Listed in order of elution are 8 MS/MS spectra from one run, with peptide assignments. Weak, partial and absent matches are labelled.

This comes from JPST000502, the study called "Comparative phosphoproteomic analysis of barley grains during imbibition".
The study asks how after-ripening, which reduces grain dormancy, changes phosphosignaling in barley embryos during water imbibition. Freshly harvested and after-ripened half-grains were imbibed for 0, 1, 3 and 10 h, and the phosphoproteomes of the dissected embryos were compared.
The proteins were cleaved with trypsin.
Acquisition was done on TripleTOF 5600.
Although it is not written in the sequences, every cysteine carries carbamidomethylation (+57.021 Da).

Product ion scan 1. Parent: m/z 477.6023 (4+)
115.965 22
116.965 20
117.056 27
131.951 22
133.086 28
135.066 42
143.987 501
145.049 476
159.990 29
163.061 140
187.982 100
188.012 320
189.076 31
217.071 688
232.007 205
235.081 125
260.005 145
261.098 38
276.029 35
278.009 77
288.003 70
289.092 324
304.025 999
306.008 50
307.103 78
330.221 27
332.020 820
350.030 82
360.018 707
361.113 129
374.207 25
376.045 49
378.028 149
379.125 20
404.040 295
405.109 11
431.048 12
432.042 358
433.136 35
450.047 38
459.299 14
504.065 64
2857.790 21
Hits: unidentified

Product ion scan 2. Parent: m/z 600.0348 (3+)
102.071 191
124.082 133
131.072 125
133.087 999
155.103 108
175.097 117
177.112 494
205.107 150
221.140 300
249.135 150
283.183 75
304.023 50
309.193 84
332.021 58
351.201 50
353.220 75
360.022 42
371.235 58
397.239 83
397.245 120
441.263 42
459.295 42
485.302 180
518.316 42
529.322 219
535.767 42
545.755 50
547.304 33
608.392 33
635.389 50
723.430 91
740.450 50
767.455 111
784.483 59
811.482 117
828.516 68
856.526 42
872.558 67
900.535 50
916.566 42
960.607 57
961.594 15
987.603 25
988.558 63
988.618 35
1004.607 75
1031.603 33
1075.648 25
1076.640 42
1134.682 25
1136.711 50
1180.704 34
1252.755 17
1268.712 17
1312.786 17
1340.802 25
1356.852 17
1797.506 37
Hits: no reliable match

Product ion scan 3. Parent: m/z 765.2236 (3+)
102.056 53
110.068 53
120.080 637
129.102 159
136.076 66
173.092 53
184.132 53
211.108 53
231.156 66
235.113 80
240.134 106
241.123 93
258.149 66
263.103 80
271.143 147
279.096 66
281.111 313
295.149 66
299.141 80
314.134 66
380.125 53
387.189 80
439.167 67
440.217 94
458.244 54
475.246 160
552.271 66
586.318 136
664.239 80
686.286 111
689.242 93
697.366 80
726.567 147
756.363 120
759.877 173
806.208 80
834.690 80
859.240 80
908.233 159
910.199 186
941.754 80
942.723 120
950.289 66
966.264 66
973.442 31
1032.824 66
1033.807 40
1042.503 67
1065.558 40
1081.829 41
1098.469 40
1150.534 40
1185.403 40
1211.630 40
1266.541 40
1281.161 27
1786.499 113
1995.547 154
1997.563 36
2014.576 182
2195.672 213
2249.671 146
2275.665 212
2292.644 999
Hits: no confident match

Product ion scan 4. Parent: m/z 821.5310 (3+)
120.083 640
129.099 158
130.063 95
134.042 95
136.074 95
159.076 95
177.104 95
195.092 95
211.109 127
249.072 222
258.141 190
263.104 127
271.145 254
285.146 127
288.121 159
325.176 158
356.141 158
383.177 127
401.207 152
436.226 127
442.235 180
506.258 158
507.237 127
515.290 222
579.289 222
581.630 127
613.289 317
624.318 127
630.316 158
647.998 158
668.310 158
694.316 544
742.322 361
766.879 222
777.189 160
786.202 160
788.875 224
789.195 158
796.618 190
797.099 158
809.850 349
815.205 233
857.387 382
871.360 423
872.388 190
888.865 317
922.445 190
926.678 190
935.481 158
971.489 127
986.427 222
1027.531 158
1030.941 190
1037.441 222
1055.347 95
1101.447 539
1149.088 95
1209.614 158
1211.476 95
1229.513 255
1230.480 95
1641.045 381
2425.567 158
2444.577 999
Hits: not identified

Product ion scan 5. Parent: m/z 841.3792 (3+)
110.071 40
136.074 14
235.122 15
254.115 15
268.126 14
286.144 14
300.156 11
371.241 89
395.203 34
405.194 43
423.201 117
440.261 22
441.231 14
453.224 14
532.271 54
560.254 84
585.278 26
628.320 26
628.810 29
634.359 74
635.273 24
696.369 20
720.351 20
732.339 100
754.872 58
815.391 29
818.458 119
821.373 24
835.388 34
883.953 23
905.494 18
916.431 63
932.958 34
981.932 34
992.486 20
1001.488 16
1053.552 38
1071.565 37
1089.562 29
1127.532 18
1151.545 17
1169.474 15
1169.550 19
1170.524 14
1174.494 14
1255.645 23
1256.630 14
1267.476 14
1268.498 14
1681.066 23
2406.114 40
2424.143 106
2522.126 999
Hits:
#1 (ac)-AATHHPASPTGGKPSS(ph)PSPPS(ph)PVR: 0.75
#2 (ac)-AATHHPASPTGGKPS(ph)SPSPPS(ph)PVR: 0.25
Peaks accounted for (top candidate): 371.24 (y3), 732.34 (y6), 916.43 (y8), 981.93 (y19^2+), 286.14 (b3), 423.20 (b4), 560.25 (b5), 815.39 (b8), 1127.53 (b12), 628.32 (b13^2+), 720.35 (b15^2+), 1174.49 (b23^2+), 440.26 (y4-H3PO4), 634.36 (y6-H3PO4), 818.46 (y8-H3PO4), 1169.55 (y11-H3PO4), 585.28 (y11-H3PO4^2+), 932.96 (y19-H3PO4^2+), 1001.49 (y20-H3PO4^2+), 268.13 (b3-H2O), 405.19 (b4-H2O), 754.87 (b16-H3PO4^2+), 395.20 (a4), 835.39 (parent-H2O^3+), 2522.13 (parent), 110.07 (Imm-H)

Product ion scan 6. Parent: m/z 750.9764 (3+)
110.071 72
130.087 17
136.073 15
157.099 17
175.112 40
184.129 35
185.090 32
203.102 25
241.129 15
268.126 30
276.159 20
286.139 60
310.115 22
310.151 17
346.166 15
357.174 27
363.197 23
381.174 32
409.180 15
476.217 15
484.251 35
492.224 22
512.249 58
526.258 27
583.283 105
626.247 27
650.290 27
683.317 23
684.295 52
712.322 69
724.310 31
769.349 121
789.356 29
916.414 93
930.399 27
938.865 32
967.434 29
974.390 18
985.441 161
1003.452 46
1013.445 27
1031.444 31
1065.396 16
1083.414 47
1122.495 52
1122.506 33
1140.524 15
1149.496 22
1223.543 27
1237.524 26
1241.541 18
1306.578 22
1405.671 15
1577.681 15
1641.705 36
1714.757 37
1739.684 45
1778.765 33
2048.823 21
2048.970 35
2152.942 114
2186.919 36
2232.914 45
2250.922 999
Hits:
#1 TTTAHGDVM(ox)THS(ph)FGEGYSTR: 0.99
Peaks accounted for: 363.20 (y3), 526.26 (y4), 583.28 (y5), 712.32 (y6), 769.35 (y7), 916.41 (y8), 1083.41 (y9), 1739.68 (y15), 938.87 (y16^2+), 974.39 (y17^2+), 2048.82 (y18), 203.10 (b2), 512.25 (b5), 684.30 (b7), 930.40 (b9), 1031.44 (b10), 346.17 (y3-NH3), 985.44 (y9-H3PO4), 1065.40 (y9-H2O), 1122.50 (y10-H3PO4), 1223.54 (y11-H3PO4), 1641.71 (y15-H3PO4), 1778.77 (y16-H3PO4), 185.09 (b2-H2O), 286.14 (b3-H2O), 357.17 (b4-H2O), 1013.45 (b10-H2O), 1237.52 (b12-H3PO4), 276.16 (a3), 484.25 (a5), 1003.45 (a10), 2250.92 (parent), 310.12 (internal HGD), 310.15 (internal TAH), 409.18 (internal HGDV), 110.07 (Imm-H), 136.07 (Imm-Y)

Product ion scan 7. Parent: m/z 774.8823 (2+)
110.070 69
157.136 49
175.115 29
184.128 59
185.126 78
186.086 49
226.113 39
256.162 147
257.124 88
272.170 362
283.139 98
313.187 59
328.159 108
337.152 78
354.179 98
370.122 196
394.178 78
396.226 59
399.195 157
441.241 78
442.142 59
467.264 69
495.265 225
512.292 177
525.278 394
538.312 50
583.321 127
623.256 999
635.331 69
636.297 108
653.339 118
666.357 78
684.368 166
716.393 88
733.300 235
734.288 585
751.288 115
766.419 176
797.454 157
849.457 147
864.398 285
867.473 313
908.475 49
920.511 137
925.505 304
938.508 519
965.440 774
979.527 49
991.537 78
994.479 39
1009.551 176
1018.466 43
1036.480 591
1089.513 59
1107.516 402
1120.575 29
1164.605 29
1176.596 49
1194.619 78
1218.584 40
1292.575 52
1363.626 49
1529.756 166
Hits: unidentified

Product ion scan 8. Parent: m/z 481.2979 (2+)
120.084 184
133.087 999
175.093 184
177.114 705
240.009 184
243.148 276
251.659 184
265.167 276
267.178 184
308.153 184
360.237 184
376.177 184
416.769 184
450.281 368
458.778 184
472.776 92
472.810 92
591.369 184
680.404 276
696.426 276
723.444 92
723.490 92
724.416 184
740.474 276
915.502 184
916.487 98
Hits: unidentified